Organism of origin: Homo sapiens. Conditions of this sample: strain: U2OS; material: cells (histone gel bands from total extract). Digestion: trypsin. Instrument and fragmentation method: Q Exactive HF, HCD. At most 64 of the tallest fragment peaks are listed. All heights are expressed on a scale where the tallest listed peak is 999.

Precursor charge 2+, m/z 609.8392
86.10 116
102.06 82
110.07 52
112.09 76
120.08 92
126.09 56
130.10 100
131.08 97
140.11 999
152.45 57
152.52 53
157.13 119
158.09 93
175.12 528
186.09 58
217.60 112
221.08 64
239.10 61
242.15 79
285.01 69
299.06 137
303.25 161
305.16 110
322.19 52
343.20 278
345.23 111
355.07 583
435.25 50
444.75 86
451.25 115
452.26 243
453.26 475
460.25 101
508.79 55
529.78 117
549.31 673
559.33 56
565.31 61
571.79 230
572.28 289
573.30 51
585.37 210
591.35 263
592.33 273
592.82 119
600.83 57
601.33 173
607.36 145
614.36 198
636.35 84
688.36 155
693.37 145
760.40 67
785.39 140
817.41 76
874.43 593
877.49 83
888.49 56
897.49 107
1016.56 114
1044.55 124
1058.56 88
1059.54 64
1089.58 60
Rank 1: GQRK(+56.03)GAGSVFR
Match confidence: 0.90
Formula: C52H87N19O15 | Mass error: +0.8 ppm | Intensity explained: 19% | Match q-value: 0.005 | Order not shown by the fragments: G1-Q2, G7-V9
Explained peaks: immonium R-NH3 = 112.09; immonium F = 120.08; a2 = 158.09; y1 = 175.12; b2 = 186.09; y2-NH3 = 305.16; y2 = 322.19; y9-NH3²⁺ = 508.79; y5 = 565.31; parent-H2O²⁺ = 600.83; parent-NH3²⁺ = 601.33; y6 = 636.35; y7 = 693.37; y8 = 877.49; b9 = 897.49; y9-NH3 = 1016.56; b10 = 1044.55